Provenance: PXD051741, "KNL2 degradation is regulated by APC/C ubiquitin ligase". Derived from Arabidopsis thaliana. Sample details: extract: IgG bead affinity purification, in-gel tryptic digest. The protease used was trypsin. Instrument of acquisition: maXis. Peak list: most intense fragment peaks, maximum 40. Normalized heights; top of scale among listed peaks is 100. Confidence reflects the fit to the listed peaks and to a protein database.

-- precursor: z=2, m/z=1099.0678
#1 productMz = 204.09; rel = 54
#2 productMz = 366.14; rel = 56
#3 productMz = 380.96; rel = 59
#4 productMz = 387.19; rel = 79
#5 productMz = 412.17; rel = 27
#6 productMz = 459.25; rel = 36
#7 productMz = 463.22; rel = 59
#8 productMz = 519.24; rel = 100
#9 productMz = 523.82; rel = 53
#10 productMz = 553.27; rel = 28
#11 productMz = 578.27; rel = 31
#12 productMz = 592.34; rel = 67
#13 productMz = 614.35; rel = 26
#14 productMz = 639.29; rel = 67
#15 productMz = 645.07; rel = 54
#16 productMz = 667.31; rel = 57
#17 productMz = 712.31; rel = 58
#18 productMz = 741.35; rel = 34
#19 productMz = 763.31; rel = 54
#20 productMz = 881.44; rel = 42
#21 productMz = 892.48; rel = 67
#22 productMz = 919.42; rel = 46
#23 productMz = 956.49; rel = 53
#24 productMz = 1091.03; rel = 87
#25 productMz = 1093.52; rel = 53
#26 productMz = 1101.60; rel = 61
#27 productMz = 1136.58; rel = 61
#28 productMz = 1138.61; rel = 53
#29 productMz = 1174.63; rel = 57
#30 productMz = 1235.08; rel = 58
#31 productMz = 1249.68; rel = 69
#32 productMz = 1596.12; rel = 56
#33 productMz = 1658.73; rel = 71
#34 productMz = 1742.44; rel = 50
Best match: [Acetyl]-AYYILDELLIAGELQESSK
Estimated confidence: long shot, 35%
Observed mass: 2196.121 Da
Ions assigned: b4 = 553.27 | y5 = 578.27 | b9 = 1136.58 | y11 = 1174.63 | b10 = 1249.68